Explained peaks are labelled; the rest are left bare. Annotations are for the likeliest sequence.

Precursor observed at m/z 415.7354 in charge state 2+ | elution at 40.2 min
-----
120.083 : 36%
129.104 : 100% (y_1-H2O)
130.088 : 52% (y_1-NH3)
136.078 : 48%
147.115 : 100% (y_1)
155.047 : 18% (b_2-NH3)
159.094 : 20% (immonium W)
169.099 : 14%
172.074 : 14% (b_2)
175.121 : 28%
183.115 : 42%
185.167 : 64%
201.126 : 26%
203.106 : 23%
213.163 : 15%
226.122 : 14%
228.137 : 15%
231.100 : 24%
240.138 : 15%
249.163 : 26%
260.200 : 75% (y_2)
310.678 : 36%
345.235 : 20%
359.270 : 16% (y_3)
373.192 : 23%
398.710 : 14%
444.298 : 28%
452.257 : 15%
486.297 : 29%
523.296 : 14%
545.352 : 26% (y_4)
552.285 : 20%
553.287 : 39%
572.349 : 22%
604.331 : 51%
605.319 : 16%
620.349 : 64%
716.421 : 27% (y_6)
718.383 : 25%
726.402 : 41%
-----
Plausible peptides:
1) NGNWVIK (0.99)
Modifications: none; Elemental formula: C38H59N11O10; Matched intensity: 35%; Bond coverage: 6 of 6; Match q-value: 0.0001; From protein: OsmC family protein (RAK27_02480, A0AAW9JV45); Protein positions: 16-22; Species: Carnobacterium maltaromaticum; Neutral mass: 829.456 Da; Residues the ladder does not order: none

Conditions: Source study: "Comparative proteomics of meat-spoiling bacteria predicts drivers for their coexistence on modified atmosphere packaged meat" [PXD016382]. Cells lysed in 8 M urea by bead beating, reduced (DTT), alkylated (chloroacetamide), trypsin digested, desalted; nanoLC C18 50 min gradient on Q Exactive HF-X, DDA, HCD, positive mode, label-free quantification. Experimental condition: material: bacterial cells; medium: meat simulation medium; time: exponential growth phase. Digestion was done with trypsin. Instrument: Q Exactive HF-X; fragmentation: HCD.